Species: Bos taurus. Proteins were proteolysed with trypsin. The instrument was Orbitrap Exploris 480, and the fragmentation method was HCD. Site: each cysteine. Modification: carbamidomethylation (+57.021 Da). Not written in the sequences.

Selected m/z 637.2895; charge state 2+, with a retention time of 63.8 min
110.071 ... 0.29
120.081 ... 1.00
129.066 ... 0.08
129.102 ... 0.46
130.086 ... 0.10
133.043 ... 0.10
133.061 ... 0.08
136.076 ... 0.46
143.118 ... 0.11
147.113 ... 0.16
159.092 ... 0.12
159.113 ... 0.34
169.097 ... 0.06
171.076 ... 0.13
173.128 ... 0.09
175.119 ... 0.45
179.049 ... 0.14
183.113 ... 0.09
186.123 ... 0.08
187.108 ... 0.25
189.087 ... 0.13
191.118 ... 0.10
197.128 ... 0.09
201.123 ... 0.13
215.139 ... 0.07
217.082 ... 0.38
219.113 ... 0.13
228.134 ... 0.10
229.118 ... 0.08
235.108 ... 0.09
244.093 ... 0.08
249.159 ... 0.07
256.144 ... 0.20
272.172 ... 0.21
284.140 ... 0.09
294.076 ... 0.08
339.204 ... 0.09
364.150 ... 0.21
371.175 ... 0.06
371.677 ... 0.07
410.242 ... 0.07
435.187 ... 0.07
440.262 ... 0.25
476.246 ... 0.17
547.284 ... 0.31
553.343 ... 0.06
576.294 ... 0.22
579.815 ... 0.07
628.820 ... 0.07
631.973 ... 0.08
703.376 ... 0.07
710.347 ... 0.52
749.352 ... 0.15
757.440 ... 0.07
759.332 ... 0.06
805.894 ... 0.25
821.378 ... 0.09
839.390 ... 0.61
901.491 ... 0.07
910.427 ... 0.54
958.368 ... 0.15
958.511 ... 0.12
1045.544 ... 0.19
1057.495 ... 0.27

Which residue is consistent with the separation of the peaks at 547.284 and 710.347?
The residue mass of tyrosine (Y) is 163.063, which matches the gap of 163.063.

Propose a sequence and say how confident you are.
TDFAEYASVDR (99%)

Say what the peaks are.
- 120.081: immonium F
- 839.390: y7
- 910.427: y8
- 710.347: y6
- 136.076: immonium Y
- 175.119: y1
- 217.082: b2
- 159.113: SV-CO internal
- 547.284: y5
- 1057.495: y9
- 187.108: SV internal
- 364.150: b3
- 476.246: y4
- 189.087: a2
- 219.113: FA internal
- 191.118: FA-CO internal
- 821.378: y7-H2O
- 235.108: YA internal
- 435.187: b4
- 169.097: SV-H2O internal

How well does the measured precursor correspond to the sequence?
Theoretical m/z = 637.2884, thus error = +1.7 ppm.